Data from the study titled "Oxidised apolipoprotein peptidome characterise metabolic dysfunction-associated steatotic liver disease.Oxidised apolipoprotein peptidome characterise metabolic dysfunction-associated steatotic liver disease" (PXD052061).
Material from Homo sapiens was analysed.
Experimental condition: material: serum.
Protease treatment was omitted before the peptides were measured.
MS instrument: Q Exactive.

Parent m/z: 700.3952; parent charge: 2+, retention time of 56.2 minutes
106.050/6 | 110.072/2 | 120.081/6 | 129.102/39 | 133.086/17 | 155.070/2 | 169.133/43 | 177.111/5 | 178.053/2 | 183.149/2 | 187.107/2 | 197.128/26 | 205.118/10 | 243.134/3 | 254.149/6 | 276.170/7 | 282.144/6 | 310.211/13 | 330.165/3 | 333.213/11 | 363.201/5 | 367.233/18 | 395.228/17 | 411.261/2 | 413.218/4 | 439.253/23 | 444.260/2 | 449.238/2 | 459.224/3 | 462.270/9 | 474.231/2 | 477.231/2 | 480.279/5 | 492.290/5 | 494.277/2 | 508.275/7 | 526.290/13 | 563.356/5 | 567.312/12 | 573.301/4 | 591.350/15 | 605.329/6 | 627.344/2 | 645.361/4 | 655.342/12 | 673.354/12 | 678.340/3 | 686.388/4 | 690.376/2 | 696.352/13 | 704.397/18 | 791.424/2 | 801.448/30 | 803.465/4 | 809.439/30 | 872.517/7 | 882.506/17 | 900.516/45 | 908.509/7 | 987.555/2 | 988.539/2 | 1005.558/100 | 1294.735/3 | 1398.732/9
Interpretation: [Gln->pyro-Glu]-QGLLPVLESFKVS (confidence 0.99)
Monoisotopic mass: 1398.7759 Da
Precursor mass error: -0.0 ppm
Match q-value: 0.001
Order taken from the database: Q1-L3
Peak assignments: 106.05 -> y1, 120.08 -> imm. F, 187.11 -> y2-H2O, 205.12 -> y2, 254.15 -> a3, 282.14 -> b3, 310.21 -> internal LPV, 330.17 -> internal LES, 333.21 -> y3, 363.20 -> internal SFK, 367.23 -> a4, 395.23 -> b4, 439.25 -> internal PVLE, 462.27 -> y4-H2O, 477.23 -> internal LESF, 480.28 -> y4, 494.28 -> y9-H2O^2, 563.36 -> a6, 567.31 -> y5, 591.35 -> b6, 673.35 -> internal PVLESF, 678.34 -> y6-H2O, 696.35 -> y6, 791.42 -> y7-H2O, 809.44 -> y7, 908.51 -> y8, 987.56 -> y9-H2O, 988.54 -> y9-NH3, 1005.56 -> y9, 1294.74 -> b12